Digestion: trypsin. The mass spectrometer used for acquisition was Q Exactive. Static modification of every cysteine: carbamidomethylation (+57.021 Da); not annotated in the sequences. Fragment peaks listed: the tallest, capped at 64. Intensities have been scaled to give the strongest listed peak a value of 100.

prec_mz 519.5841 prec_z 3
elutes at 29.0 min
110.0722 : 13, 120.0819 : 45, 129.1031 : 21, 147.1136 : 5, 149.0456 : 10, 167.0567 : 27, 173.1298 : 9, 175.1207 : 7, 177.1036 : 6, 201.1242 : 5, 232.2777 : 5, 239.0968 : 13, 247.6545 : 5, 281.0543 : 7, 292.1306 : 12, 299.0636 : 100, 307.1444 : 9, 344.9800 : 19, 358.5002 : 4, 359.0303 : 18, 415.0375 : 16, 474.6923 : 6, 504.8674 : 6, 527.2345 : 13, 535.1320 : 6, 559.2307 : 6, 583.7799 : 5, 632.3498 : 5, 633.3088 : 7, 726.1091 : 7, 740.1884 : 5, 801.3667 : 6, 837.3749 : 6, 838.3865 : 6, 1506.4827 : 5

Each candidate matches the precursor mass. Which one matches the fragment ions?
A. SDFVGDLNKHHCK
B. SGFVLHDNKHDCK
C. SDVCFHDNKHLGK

Pick B, SGFVLHDNKHDCK.

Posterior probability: 99%
Fragment annotation:
147.1136 y1
307.1444 y2
559.2307 y4
801.3667 y6
527.2345 y8^2
583.7799 y9^2
633.3088 y10^2
292.1306 b3
129.1031 y1-H2O
110.0722 Imm-H
120.0819 Imm-F